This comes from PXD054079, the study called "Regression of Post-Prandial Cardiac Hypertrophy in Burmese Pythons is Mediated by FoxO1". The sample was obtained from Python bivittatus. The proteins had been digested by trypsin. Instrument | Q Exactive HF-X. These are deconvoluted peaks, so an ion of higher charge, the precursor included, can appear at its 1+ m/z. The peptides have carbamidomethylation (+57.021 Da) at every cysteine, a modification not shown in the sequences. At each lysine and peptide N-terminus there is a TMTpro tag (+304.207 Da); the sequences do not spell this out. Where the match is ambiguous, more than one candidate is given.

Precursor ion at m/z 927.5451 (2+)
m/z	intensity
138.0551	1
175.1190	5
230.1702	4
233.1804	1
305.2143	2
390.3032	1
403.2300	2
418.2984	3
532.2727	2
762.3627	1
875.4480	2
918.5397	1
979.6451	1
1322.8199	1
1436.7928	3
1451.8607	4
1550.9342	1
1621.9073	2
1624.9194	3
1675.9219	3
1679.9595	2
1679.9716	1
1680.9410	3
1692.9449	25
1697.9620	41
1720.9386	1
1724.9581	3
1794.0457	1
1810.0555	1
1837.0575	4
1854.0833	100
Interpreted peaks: y1+ at 175.1190; y3+ at 403.2300; y4+ at 532.2727; y6+ at 762.3627; y7+ at 875.4480; y9+ at 1436.7928; b1+ at 418.2984; b3+ at 979.6451; b6+ at 1322.8199; b7+ at 1451.8607; b8+ at 1550.9342; b9+ at 1679.9716; a1+ at 390.3032; prec-H2O++ at 918.5397; prec+ at 1854.0833; cleaved tag at 305.2143
Top hit: IKEITEEVER
Certainty: highly likely
Modified residues: only the fixed ones | Molecular formula: C69[13C]14H142N16[15N]4O26 | Precursor mass error: +0.1 ppm | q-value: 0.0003 | Source protein: Mitofusin-2 (MFN2, A0A9F2RA31) | Residues: 419-428 | Organism: Python bivittatus | Precursor neutral mass: 1853.076 Da | Residues whose order the peaks leave open: K2-E3, T5-E6